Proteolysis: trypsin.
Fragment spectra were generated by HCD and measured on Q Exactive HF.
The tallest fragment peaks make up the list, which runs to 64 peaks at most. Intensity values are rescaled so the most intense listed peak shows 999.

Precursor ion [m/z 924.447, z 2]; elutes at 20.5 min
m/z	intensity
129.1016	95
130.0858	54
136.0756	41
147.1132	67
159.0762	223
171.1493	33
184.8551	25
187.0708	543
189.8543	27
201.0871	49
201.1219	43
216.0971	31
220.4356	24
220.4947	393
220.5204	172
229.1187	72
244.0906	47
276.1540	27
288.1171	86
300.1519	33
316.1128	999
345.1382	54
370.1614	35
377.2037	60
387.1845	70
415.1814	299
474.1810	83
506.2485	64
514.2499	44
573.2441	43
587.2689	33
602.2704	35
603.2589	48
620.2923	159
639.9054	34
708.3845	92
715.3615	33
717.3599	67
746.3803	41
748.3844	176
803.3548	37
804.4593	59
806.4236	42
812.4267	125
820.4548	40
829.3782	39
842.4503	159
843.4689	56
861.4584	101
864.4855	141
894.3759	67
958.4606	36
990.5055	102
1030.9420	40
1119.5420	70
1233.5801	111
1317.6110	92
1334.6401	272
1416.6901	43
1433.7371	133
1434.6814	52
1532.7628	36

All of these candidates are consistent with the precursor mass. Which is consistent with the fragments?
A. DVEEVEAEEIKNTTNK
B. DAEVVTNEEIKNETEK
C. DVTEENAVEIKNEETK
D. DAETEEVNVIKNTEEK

B fits best. Matched b and y ion counts: 1 for A, 18 for B, 8 for C and 9 for D.

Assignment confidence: firm
Identified fragments:
m/z 129.1016: y(1)-H2O
m/z 130.0858: y(1)-NH3
m/z 147.1132: y(1)
m/z 159.0762: a(2)
m/z 187.0708: b(2)
m/z 201.0871: int AE
m/z 201.1219: int VT
m/z 216.0971: int TN
m/z 229.1187: int EV
m/z 244.0906: int NE
m/z 276.1540: y(2)
m/z 288.1171: a(3)
m/z 300.1519: int AEV
m/z 316.1128: b(3)
m/z 345.1382: int TNE
m/z 377.2037: y(3)
m/z 387.1845: a(4)
m/z 415.1814: b(4)
m/z 474.1810: int TNEE
m/z 506.2485: y(4)
m/z 514.2499: b(5)
m/z 602.2704: y(5)-H2O
m/z 603.2589: y(5)-NH3
m/z 620.2923: y(5)
m/z 717.3599: y(12)^2+
m/z 748.3844: y(6)
m/z 843.4689: y(7)-H2O
m/z 861.4584: y(7)
m/z 990.5055: y(8)
m/z 1119.5420: y(9)
m/z 1233.5801: y(10)
m/z 1317.6110: y(11)-NH3
m/z 1334.6401: y(11)
m/z 1416.6901: y(12)-NH3
m/z 1433.7371: y(12)
m/z 1532.7628: y(13)